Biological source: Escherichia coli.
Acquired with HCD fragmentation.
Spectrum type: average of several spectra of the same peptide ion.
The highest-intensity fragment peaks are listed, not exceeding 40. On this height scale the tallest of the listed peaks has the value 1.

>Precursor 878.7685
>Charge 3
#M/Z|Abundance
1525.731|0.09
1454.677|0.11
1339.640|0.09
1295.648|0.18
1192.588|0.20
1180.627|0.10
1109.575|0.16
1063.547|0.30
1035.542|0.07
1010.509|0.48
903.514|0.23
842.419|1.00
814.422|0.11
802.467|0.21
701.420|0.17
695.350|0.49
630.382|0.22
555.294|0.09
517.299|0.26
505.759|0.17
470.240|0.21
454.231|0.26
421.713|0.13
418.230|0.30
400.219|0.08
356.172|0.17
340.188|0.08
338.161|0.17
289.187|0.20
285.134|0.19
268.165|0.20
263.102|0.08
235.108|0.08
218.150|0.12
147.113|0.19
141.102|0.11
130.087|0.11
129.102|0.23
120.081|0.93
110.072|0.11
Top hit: HFAPLEFPAVADFEC[+57.0215]TTALVEAAK
Match confidence: confident
Could also be: -
Modifications: carbamidomethylation on C15
Calculated mass: 2633.2836 Da
Backbone bonds with an ion: 20 of 23
Order taken from the database: H1-F2, P4-E6
Assignments: 110.072 immonium H, 120.081 immonium F, 129.102 y(1)-H2O, 130.087 y(1)-NH3, 147.113 y(1), 218.150 y(2), 235.108 int DF-CO, 263.102 int DF, 268.165 int PAV, 285.134 b(2), 289.187 y(3), 338.161 b(3)-H2O, 340.188 int PLE, 356.172 b(3), 400.219 y(4)-H2O, 418.230 y(4), 421.713 b(7)^2+, 454.231 int PAVAD, 470.240 b(8)^2+, 505.759 b(9)^2+, 517.299 y(5), 555.294 b(10)^2+, 630.382 y(6), 695.350 b(6), 701.420 y(7), 802.467 y(8), 814.422 a(7), 842.419 b(7), 903.514 y(9), 1010.509 b(9), 1063.547 y(10), 1109.575 b(10), 1192.588 y(11), 1295.648 b(12), 1454.677 y(13), 1525.731 y(14)